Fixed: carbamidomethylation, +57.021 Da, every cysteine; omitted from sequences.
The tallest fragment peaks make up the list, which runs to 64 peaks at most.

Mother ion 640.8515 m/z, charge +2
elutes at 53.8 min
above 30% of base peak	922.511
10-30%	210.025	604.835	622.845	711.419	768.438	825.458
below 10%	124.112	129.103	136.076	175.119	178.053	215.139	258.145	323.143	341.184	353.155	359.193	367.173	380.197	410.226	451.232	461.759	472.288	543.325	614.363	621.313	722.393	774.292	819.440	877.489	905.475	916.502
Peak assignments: y1 = 175.119 | y4 = 472.288 | y5 = 543.325 | y6 = 614.363 | y7 = 711.419 | y8 = 768.438 | y9 = 825.458 | y10 = 922.511 | y10²⁺ = 461.759 | b3 = 258.145 | b4 = 359.193 | b4-H2O = 341.184 | internal LT = 215.139 | internal PGGPAA = 451.232
Leading candidate: SGLTPGGPAAPLSR
ID confidence: secure
Other possibilities: none
Mods: none
Calculated mass: 1279.6884 Da
Mass error: -0.0 ppm
Matched intensity: 73%
Bonds covered: 9 of 13
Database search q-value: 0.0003
Precursor neutral mass: 1279.688 Da
Residues whose order the peaks leave open: S1-L3, P11-S13

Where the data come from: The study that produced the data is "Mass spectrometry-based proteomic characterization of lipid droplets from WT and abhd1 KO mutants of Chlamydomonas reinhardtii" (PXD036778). Sample from Chlamydomonas reinhardtii. The sample: material: isolated lipid droplets; treatment: nitrogen starvation; genotype: wild type. Enzyme: trypsin. Run on Q Exactive HF.